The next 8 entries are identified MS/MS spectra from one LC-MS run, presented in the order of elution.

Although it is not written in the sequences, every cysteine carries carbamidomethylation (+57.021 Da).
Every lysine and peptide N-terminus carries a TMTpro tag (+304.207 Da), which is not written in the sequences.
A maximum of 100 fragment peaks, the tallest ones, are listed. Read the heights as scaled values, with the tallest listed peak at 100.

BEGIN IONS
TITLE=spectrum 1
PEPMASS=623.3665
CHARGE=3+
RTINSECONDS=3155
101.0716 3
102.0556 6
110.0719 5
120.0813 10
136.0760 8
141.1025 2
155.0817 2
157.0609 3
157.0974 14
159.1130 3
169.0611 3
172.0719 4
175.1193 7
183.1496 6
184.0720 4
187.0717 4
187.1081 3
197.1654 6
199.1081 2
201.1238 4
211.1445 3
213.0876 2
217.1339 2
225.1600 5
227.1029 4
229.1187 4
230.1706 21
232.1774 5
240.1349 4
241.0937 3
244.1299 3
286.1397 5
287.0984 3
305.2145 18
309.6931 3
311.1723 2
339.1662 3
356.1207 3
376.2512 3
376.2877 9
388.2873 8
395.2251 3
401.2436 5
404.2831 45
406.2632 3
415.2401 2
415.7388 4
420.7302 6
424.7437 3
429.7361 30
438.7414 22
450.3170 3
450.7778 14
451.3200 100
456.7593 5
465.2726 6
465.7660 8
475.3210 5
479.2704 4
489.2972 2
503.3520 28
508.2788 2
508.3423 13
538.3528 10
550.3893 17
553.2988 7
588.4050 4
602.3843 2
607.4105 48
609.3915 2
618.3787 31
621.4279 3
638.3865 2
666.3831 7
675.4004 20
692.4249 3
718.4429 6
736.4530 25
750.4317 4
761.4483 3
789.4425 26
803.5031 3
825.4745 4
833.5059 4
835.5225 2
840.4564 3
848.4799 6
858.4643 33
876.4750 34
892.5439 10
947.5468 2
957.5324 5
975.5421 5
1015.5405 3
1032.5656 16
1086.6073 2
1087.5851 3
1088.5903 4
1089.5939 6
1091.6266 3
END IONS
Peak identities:
451.3200: y1
550.3893: y2
607.4105: y3
736.4530: y4
835.5225: y5
892.5439: y6
404.2831: b1
503.3520: b2
618.3787: b3
675.4004: b4
789.4425: b5
876.4750: b6
975.5421: b7
1032.5656: b8
718.4429: y4-H2O
858.4643: b6-H2O
957.5324: b7-H2O
1015.5405: b8-NH3
376.2877: a1
761.4483: a5
848.4799: a6
947.5468: a7
157.0974: int(VG)
159.1130: int(SV-CO)
169.0611: int(EG-H2O)
172.0719: int(GN)
187.0717: int(EG)
187.1081: int(SV)
201.1238: int(VE-CO)
229.1187: int(VE)
244.1299: int(SVG)
286.1397: int(GVE)
287.0984: int(DGN)
102.0556: E immonium
305.2145: intact tag
Assignment: VVDGNSVGVEGVK as its M+1 isotope 99%
Modified residues: only the fixed ones; Explained intensity: 61%

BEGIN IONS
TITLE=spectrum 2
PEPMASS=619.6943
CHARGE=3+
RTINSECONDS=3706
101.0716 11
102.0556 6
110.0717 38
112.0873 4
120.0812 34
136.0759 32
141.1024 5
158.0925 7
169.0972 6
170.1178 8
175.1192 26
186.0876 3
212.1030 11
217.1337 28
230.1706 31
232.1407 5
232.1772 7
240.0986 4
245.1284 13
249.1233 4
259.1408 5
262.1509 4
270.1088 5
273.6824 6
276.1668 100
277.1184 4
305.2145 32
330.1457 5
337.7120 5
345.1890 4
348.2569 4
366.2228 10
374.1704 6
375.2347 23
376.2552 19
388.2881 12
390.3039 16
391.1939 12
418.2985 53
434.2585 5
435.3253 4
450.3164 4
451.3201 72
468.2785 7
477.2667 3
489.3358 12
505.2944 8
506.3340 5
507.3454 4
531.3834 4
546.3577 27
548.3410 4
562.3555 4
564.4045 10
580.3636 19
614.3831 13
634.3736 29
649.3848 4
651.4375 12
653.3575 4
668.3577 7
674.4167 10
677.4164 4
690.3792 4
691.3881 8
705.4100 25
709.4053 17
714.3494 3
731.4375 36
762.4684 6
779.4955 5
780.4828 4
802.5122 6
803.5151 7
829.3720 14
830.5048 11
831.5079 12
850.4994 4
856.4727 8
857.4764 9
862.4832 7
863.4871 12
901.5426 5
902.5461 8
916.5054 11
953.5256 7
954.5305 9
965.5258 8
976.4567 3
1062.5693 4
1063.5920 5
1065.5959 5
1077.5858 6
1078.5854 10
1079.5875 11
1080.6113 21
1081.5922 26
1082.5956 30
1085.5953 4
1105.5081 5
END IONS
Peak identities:
451.3201: y1
580.3636: y2
709.4053: y3
856.4727: y4
953.5256: y5
477.2667: y5^2
418.2985: b1
546.3577: b2
674.4167: b3
731.4375: b4
830.5048: b5
901.5426: b6
562.3555: y2-H2O
691.3881: y3-H2O
390.3039: a1
802.5122: a5
374.1704: int(PFE)
101.0716: Q immonium
102.0556: E immonium
120.0812: F immonium
305.2145: intact tag
803.5151: a5 13C
831.5079: b5 13C
857.4764: y4 13C
902.5461: b6 13C
954.5305: y5 13C
Assignment: LQQGVAPFEEK as its M+3 isotope 99%
Modified residues: only the fixed ones; Explained intensity: 35%

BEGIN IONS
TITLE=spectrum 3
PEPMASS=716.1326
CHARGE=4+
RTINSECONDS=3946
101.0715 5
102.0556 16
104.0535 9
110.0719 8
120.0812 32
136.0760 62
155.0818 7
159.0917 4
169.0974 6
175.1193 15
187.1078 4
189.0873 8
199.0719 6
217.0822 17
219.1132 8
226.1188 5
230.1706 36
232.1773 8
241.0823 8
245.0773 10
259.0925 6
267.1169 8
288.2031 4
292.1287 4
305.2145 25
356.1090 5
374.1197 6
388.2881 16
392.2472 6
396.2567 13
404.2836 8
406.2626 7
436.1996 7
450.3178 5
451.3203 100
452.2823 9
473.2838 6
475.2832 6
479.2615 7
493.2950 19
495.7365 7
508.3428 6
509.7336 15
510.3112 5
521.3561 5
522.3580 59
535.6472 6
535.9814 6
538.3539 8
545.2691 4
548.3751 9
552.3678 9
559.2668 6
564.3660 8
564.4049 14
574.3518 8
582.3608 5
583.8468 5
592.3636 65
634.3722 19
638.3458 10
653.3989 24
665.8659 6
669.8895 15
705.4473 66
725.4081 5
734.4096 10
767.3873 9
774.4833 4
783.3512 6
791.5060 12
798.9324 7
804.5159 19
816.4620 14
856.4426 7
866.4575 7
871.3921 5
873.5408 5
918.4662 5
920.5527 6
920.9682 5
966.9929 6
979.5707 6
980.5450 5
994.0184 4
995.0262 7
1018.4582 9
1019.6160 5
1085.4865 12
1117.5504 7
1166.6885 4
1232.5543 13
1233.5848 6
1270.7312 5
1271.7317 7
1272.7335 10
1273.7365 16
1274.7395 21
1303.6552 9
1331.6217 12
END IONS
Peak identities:
175.1193: y1
791.5060: y4
396.2567: y4^2
920.5527: y5
1019.6160: y6
510.3112: y6^2
1166.6885: y7
583.8468: y7^2
634.3722: y8^2
669.8895: y9^2
734.4096: y10^2
798.9324: y11^2
856.4426: y12^2
920.9682: y13^2
406.2626: b1
493.2950: b2
592.3636: b3
705.4473: b4
804.5159: b5
774.4833: y4-NH3
725.4081: y10-H2O^2
475.2832: b2-H2O
574.3518: b3-H2O
873.5408: b6-H2O
564.3660: a3
356.1090: int(EED-H2O)
374.1197: int(EED)
102.0556: E immonium
120.0812: F immonium
305.2145: intact tag
Assignment: TSVLVSEEDEEATFVEPSKR as its M+1 isotope 99%
Modified residues: only the fixed ones; Explained intensity: 34%

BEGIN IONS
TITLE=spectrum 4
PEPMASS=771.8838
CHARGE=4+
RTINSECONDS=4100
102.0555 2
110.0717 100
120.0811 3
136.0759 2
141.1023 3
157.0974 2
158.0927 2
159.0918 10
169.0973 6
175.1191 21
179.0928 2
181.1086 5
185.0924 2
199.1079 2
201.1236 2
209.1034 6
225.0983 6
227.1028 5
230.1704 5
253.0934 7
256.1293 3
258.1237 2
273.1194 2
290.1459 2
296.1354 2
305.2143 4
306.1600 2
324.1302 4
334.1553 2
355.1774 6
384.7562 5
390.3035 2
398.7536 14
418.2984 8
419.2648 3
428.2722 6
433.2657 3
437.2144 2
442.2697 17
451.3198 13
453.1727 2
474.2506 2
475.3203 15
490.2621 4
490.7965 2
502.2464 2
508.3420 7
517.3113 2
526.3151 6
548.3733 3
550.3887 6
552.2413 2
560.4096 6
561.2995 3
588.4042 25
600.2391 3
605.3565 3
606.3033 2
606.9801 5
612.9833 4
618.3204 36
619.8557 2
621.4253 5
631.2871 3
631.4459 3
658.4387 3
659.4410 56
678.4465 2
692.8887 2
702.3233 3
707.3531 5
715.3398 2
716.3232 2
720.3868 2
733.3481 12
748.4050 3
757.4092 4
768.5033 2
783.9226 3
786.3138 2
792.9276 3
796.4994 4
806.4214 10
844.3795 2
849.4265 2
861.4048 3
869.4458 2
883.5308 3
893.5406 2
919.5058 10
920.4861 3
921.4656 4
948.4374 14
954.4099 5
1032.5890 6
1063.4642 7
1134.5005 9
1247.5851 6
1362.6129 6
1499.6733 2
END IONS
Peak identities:
175.1191: y1
290.1459: y2
490.2621: y4
561.2995: y5
618.3204: y6
733.3481: y7
861.4048: y8
948.4374: y9
1063.4642: y10
1134.5005: y11
1247.5851: y12
1362.6129: y13
1499.6733: y14
418.2984: b1
475.3203: b2
588.4042: b3
659.4410: b4
796.4994: b5
398.7536: b5^2
883.5308: b6
442.2697: b6^2
490.7965: b7^2
526.3151: b8^2
692.8887: b10^2
757.4092: b11^2
792.9276: b12^2
612.9833: b14^3
158.0927: y1-NH3
273.1194: y2-NH3
715.3398: y7-H2O
716.3232: y7-NH3
844.3795: y8-NH3
433.2657: b6-H2O^2
517.3113: b8-H2O^2
748.4050: b11-H2O^2
783.9226: b12-H2O^2
390.3035: a1
560.4096: a3
631.4459: a4
768.5033: a5
141.1023: int(PA-CO)
157.0974: int(SP-CO)
169.0973: int(PA)
181.1086: int(AH-CO)
185.0924: int(SP)
201.1236: int(SI)
209.1034: int(AH)
225.0983: int(HS)
253.0934: int(HD)
256.1293: int(SPA)
258.1237: int(AW)
296.1354: int(AHS)
306.1600: int(WF-CO)
324.1302: int(AHD)
334.1553: int(WF)
355.1774: int(PAW)
437.2144: int(AHDL)
453.1727: int(EAHD)
502.2464: int(PAWF)
631.2871: int(PAWFE)
702.3233: int(PAWFEA)
102.0555: E immonium
110.0717: H immonium
120.0811: F immonium
159.0918: W immonium
305.2143: intact tag
Assignment: IGIAHSPAWFEAHDLADSQDGASIDR as its M+1 isotope 99%
Modified residues: only the fixed ones; Explained intensity: 78%

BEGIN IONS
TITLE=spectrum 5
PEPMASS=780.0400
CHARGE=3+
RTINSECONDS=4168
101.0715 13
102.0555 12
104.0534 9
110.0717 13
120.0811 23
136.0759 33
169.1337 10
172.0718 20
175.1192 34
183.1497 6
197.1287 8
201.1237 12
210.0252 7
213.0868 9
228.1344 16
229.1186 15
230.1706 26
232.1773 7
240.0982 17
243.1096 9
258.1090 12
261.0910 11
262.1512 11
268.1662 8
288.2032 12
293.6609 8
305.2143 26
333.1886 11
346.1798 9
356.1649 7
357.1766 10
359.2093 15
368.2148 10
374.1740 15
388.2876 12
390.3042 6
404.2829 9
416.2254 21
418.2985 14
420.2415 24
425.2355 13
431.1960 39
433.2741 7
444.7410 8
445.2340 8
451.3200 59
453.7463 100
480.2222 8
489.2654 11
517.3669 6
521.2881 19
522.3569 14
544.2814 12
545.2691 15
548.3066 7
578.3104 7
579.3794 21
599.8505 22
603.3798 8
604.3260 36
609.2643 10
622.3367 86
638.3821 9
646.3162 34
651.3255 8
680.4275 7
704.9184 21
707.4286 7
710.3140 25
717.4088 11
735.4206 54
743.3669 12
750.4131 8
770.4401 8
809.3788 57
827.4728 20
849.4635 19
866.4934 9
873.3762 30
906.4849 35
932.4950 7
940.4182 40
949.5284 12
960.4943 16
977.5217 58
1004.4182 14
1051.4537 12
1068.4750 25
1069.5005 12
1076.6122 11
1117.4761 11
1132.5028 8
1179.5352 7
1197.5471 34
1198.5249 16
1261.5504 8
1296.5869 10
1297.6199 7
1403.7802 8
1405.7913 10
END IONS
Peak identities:
175.1192: y1
262.1512: y2
333.1886: y3
480.2222: y4
609.2643: y5
710.3140: y6
873.3762: y7
1004.4182: y8
420.2415: b1
521.2881: b2
622.3367: b3
735.4206: b4
849.4635: b5
906.4849: b6
977.5217: b7
416.2254: y4-CH4SO
545.2691: y5-CH4SO
646.3162: y6-CH4SO
809.3788: y7-CH4SO
940.4182: y8-CH4SO
1068.4750: y9-CH4SO
1296.5869: y11-CH4SO
604.3260: b3-H2O
717.4088: b4-H2O
960.4943: b7-NH3
707.4286: a4
949.5284: a7
228.1344: int(GAV)
243.1096: int(NGA)
357.1766: int(VEQ)
101.0715: Q immonium
102.0555: E immonium
104.0534: M immonium
136.0759: Y immonium
305.2143: intact tag
Assignment: DTTLNGAVEQMYTEM[Oxidation]ASR as its M+1 isotope 98%
Modified residues: oxidation on M15; Explained intensity: 48%

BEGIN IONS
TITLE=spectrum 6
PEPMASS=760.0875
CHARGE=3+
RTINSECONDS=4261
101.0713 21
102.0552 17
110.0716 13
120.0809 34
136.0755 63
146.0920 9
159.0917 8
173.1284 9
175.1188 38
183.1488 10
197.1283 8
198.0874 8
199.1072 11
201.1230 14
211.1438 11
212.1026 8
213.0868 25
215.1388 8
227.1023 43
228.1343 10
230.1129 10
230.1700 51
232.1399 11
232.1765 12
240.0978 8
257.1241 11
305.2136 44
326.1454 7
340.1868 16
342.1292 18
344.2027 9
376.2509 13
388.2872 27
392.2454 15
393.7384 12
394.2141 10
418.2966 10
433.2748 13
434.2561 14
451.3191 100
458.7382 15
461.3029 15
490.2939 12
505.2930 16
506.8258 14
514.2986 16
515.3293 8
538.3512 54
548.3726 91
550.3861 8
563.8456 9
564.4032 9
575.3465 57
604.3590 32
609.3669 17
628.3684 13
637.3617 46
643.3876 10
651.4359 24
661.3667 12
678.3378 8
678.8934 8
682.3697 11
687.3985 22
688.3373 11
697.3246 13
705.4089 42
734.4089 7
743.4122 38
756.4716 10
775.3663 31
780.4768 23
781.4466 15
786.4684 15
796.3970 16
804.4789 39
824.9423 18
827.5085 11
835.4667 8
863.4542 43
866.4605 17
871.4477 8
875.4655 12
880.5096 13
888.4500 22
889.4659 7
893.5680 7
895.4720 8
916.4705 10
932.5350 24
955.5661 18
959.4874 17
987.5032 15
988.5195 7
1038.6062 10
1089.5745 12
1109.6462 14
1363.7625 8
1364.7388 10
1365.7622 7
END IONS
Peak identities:
451.3191: y1
538.3512: y2
651.4359: y3
780.4768: y4
893.5680: y5
434.2561: b1
505.2930: b2
604.3590: b3
705.4089: b4
804.4789: b5
932.5350: b6
1038.6062: y6-H2O
687.3985: b4-H2O
786.4684: b5-H2O
101.0713: Q immonium
102.0552: E immonium
136.0755: Y immonium
305.2136: intact tag
Assignment: EAVTVQQCYIELSK as its M+2 isotope 95%
Modified residues: only the fixed ones; Explained intensity: 30%

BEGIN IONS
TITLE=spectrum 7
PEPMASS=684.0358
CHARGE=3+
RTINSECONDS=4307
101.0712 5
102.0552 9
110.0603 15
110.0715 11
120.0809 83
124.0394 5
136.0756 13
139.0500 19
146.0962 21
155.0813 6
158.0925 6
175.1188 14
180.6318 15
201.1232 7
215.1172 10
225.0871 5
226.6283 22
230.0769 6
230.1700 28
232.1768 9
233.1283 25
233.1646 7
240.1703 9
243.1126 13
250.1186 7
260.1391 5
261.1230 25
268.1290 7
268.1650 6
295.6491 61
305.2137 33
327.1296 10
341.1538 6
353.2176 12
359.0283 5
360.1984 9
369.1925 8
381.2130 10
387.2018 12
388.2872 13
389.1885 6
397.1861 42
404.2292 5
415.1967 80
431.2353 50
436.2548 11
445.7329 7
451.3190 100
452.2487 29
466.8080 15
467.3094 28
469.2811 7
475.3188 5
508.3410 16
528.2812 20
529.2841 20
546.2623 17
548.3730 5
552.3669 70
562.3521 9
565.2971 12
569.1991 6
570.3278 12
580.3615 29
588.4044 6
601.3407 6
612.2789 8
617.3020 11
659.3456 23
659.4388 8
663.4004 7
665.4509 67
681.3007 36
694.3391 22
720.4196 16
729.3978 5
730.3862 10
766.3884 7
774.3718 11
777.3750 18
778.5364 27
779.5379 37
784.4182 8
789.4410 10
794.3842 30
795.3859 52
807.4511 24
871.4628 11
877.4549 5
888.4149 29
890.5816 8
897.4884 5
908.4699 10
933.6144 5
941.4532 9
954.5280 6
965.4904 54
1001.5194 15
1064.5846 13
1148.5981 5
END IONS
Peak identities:
451.3190: y1
580.3615: y2
784.4182: y4
436.2548: b1
565.2971: b2
694.3391: b3
795.3859: b4
908.4699: b5
965.4904: b6
562.3521: y2-H2O
663.4004: y3-CH4SO
720.4196: y4-CH4SO
807.4511: y5-CH4SO
777.3750: b4-H2O
102.0552: E immonium
305.2137: intact tag
Assignment: MEETIGVISGM[Oxidation]EK as its M+2 isotope 99%
Modified residues: oxidation on M11; Explained intensity: 23%

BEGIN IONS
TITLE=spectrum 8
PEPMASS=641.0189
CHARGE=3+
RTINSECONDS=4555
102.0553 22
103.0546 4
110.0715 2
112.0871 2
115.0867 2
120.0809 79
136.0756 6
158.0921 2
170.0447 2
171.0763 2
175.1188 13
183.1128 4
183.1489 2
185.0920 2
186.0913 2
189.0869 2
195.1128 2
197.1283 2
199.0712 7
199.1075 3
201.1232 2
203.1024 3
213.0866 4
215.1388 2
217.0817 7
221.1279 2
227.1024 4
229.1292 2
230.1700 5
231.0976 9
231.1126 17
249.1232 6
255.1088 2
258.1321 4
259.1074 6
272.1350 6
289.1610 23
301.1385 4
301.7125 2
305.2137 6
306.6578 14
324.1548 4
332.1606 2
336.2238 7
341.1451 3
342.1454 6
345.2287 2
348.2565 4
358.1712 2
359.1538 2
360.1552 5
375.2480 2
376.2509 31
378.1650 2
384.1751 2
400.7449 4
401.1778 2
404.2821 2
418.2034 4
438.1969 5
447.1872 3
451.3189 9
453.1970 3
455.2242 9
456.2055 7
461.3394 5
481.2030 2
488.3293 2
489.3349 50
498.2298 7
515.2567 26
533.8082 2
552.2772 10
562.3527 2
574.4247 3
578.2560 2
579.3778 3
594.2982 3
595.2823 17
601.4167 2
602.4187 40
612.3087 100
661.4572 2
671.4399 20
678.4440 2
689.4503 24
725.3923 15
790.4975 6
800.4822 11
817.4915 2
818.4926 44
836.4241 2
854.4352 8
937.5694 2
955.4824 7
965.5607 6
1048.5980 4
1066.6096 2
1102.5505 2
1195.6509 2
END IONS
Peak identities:
175.1188: y1
289.1610: y2
418.2034: y3
515.2567: y4
258.1321: y4^2
612.3087: y5
306.6578: y5^2
725.3923: y6
854.4352: y7
955.4824: y8
1102.5505: y9
376.2509: b1
489.3349: b2
602.4187: b3
689.4503: b4
818.4926: b5
965.5607: b6
1066.6096: b7
1195.6509: b8
158.0921: y1-NH3
272.1350: y2-NH3
401.1778: y3-NH3
498.2298: y4-NH3
249.1232: y4-H2O^2
594.2982: y5-H2O
595.2823: y5-NH3
836.4241: y7-H2O
671.4399: b4-H2O
800.4822: b5-H2O
1048.5980: b7-H2O
348.2565: a1
461.3394: a2
574.4247: a3
661.4572: a4
790.4975: a5
937.5694: a6
183.1128: int(LS-H2O)
189.0869: int(SE-CO)
195.1128: int(PP)
199.0712: int(SE-H2O)
199.1075: int(PE-CO)
201.1232: int(LS)
203.1024: int(TE-CO)
213.0866: int(TE-H2O)
217.0817: int(SE)
227.1024: int(PE)
231.0976: int(TE)
324.1548: int(PPE)
341.1451: int(PEN)
360.1552: int(EFT-H2O)
378.1650: int(EFT)
438.1969: int(PPEN)
102.0553: E immonium
112.0871: R-NH3 immonium
120.0809: F immonium
305.2137: intact tag
Assignment: AILSEFTEIPPENR as its M+1 isotope 99%
Modified residues: only the fixed ones; Explained intensity: 82%

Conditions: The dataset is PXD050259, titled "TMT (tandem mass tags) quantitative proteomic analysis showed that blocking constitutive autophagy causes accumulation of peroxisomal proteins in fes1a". Sampled organism(s): Arabidopsis thaliana. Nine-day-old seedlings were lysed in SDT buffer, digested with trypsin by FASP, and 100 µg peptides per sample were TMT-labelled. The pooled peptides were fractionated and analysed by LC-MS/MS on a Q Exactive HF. The sample: material: seedlings; medium: MS solid medium. Digestion was done with trypsin. Mass spectrometer Q Exactive HF, fragmentation HCD.